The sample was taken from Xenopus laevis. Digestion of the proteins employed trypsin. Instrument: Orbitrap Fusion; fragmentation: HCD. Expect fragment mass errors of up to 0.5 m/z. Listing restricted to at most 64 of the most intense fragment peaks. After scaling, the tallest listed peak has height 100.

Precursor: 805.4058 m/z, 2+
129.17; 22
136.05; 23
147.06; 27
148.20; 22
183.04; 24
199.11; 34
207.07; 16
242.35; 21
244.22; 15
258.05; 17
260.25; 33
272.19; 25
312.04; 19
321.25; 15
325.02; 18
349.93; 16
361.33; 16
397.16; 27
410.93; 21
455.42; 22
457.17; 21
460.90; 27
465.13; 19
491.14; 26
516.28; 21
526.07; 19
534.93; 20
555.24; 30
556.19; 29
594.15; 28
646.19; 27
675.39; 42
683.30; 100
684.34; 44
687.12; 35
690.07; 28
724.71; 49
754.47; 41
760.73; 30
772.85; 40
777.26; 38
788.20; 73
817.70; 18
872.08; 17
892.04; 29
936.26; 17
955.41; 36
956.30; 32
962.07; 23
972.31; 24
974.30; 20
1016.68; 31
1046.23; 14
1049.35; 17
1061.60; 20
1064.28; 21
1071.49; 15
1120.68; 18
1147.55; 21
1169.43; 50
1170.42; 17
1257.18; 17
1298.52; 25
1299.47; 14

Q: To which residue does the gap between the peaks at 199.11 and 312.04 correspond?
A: Peak-to-peak difference 112.93; matches leucine or isoleucine (L/I), residue mass 113.08.

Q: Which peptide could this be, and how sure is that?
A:
1. TPIEDVNSAPPEGGVK | 99%

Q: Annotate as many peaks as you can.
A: y7 = 683.30 | y12 = 1169.43 | y7 iso1 = 684.34 | y8 = 754.47 | y10 = 955.41 | b2 = 199.11 | b5 = 556.19 | y1 = 147.06 | y13 = 1298.52 | b3 = 312.04 | y12 iso1 = 1170.42 | y13 iso1 = 1299.47

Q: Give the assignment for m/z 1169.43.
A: The peak at m/z 1169.43 belongs to y12, i.e. the last 12 residues (DVNSAPPEGGVK), charge 1+.